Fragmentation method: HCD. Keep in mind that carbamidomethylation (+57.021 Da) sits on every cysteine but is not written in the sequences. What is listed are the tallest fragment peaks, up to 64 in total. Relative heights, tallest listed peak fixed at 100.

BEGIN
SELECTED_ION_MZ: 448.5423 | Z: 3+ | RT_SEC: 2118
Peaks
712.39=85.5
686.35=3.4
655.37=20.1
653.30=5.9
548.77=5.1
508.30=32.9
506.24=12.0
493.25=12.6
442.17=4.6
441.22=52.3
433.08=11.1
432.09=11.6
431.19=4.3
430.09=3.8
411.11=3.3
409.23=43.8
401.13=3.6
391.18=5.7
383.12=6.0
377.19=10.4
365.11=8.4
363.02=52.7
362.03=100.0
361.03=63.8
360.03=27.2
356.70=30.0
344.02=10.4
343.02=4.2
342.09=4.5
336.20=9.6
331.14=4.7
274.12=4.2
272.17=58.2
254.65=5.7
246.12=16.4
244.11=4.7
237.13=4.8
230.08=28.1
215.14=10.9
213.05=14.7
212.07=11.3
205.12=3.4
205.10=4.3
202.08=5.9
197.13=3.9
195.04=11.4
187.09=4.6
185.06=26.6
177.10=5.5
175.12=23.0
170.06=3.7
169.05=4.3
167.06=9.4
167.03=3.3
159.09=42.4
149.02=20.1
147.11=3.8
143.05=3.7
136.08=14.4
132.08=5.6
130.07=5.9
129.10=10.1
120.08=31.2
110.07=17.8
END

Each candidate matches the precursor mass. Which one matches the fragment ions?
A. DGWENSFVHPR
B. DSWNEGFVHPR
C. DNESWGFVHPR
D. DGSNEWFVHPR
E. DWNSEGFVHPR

Chosen: C (DNESWGFVHPR).

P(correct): 99%
Matched peaks: 110.07 = H immonium, 120.08 = F immonium, 159.09 = W immonium, 175.12 = y1, 177.10 = internal GF-CO, 202.08 = a2, 205.10 = internal GF, 205.12 = y3^2, 212.07 = b2-H2O, 213.05 = b2-NH3, 230.08 = b2, 237.13 = internal VH, 244.11 = internal WG, 246.12 = internal SW-CO, 254.65 = y4^2, 272.17 = y2, 274.12 = internal SW, 331.14 = internal SWG, 342.09 = b3-NH3, 356.70 = y6^2, 391.18 = internal WGF, 409.23 = y3, 441.22 = y7-NH3^2, 493.25 = y8^2, 508.30 = y4, 548.77 = y9-H2O^2, 655.37 = y5, 712.39 = y6